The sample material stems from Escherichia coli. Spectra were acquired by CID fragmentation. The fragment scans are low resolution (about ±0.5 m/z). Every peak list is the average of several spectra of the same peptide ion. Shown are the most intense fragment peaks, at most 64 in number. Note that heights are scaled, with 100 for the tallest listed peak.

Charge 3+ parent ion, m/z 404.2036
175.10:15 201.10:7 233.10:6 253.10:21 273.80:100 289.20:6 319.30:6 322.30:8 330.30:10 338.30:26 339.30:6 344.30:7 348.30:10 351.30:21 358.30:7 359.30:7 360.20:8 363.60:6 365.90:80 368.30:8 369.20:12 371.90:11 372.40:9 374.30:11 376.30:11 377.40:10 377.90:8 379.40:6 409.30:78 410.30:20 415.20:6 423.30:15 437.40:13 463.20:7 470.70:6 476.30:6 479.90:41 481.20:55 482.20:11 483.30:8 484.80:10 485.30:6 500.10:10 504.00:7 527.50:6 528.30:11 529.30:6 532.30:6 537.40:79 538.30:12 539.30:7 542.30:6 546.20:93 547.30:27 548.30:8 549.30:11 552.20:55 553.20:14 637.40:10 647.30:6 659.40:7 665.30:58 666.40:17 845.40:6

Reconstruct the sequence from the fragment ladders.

The precursor has m/z 404.2036 and charge 3+, which gives a neutral mass of 1209.589 Da.

We read the y series from the C-terminus, starting from water plus a proton (19.018):
y1 175.10: +156.08 = R
y? 409.30: +234.20 = a gap that this step does not resolve
y? 546.20: +136.90 = H
y? 659.40: +113.20 = L/I
y? 845.40: +186.00 = a gap, perhaps W, or A + D, or E + G, or S + V
Remainder from the last y ion to MH+: 365.20 = a gap that this step does not resolve

The b series is read from the N-terminus and starts from a proton (1.007):
b2 253.10: +252.09 = a gap, perhaps D + H
b4 481.20: +228.10 = a gap, perhaps D + L/I, or E + V, or M + P, or N + N
b5 552.20: +71.00 = A
b6 665.30: +113.10 = L/I

Between the cleavages of b 253.10 and y 845.40, by the precursor mass: 113.10 = L/I
Between the cleavages of b 481.20 and y 845.40, by the precursor mass: 115.00 = D

What the steps support is (252.09 Da)LDALH(234.20 Da)R; they leave the rest open. L = Leu or Ile.

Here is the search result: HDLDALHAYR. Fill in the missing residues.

The gap of 252.09 is HD, calculated 252.086.
The gap of 234.20 is AY, calculated 234.100.
Peptide mass: 1209.589 Da (calculated).

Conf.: 99%
What each peak is:
y4++ 273.80
y4 546.20
y6++ 365.90
y9++ 537.40
y3 409.30
b6 665.30
b4 481.20
b5 552.20
y8++ 479.90
y4 M+1 547.30
y2 or a3 338.30
b2 253.10
y3 M+1 410.30
b6 M+1 666.40
y7++ 423.30
y1 175.10
b5 M+1 553.20
b8++ 437.40
b4 M+1 482.20
y4-H2O or y9-H2O++ 528.30
y5++ 330.30
b4-H2O 463.20
y5 659.40
y7 845.40
b6-H2O 647.30